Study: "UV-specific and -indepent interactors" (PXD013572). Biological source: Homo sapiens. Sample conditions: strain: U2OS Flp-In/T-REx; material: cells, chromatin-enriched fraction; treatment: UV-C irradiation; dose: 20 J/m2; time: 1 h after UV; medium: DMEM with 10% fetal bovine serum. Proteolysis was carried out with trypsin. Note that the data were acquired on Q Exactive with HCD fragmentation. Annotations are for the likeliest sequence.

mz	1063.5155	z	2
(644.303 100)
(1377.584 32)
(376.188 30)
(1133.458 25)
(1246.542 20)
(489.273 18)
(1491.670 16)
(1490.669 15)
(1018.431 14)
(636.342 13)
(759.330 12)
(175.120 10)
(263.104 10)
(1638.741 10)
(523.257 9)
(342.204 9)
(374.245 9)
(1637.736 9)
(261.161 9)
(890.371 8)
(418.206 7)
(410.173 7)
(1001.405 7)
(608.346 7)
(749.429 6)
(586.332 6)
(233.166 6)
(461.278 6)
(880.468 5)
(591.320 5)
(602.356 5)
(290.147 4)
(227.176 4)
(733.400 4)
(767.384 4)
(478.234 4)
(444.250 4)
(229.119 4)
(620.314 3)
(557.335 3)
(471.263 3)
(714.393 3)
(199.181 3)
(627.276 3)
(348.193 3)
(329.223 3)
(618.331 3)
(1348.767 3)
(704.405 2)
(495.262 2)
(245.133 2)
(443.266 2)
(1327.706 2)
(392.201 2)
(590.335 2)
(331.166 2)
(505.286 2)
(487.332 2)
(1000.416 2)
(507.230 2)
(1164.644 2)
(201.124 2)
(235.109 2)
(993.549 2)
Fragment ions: y(1) at 175.12 | internal LL-28 at 199.18 | internal DL-28 at 201.12 | internal LL at 227.18 | internal DL at 229.12 | internal LF-28 at 233.17 | a(2) at 235.11 | internal IM at 245.13 | internal LF at 261.16 | b(2) at 263.10 | y(2) at 290.15 | internal DLL at 342.20 | a(3) at 348.19 | internal LLF at 374.25 | b(3) at 376.19 | internal FIM at 392.20 | y(3) at 418.21 | a(4) at 461.28 | b(4)-18 at 471.26 | internal LLFI at 487.33 | b(4) at 489.27 | internal LFIM at 505.29 | a(5) at 608.35 | b(5)-18 at 618.33 | y(5)-17 at 627.28 | b(5) at 636.34 | y(5) at 644.30 | b(6) at 749.43 | y(6) at 759.33 | b(7) at 880.47 | y(7) at 890.37 | b(8) at 993.55 | y(8)-18 at 1000.42 | y(8)-17 at 1001.41 | y(8) at 1018.43 | y(9) at 1133.46 | y(10) at 1246.54 | y(11) at 1377.58 | y(12) at 1490.67 | y(12) isotope at 1491.67 | y(13) at 1637.74 | y(13) isotope at 1638.74
Peptide call: FDLLFIMLDQMDPEQDR (almost certain, 99%)
Calculated monoisotopic mass: 2124.9860 Da; Precursor mass error: +14.3 ppm; Cleavages seen: 14 of 16; Protein match: DNA replication licensing factor MCM3 (MCM3, P25205); Location: 479-495; Order taken from the database: F1-D2, P13-E14